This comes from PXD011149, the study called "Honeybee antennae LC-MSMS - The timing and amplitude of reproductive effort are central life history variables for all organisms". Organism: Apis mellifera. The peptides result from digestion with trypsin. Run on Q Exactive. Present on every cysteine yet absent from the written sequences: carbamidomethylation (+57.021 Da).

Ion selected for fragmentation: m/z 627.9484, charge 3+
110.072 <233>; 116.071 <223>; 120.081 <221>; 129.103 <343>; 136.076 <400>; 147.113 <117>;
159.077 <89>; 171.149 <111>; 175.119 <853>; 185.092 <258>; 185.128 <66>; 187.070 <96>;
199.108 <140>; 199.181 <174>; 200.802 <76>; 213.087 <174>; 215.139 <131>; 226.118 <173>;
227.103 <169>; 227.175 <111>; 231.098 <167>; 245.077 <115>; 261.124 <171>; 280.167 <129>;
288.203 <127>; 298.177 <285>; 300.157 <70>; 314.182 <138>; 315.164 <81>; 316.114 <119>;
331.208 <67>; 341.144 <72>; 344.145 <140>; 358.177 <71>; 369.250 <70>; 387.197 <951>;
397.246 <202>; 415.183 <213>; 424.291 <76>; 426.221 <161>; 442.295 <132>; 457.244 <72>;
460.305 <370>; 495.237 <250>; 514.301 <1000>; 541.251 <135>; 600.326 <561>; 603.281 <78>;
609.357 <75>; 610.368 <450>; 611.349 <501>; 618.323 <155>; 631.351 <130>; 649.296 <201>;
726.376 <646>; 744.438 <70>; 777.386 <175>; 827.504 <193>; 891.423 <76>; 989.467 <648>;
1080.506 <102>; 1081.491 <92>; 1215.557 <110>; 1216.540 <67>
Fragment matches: 175.119 [y1]; 387.197 [y3]; 649.296 [y5]; 777.386 [y6]; 989.467 [y8]; 495.237 [y8^2]; 1215.557 [y10]; 213.087 [b2]; 341.144 [b3]; 185.092 [a2]; 120.081 [imm(F)]; 136.076 [imm(Y)]
Rank 1: DPQYYPEPDKFDPDR
Confidence in the match: 0.99
Modifications: none
Molecular formula: C85H116N20O29
Error: +0.9 ppm
Backbone bonds with an ion: 8 of 14
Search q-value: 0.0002
From protein: Uncharacterized protein LOC725621 (LOC725621, A0A7M7MTQ2)
Residues: 941-955
Species: Apis mellifera
Neutral mass: 1880.823 Da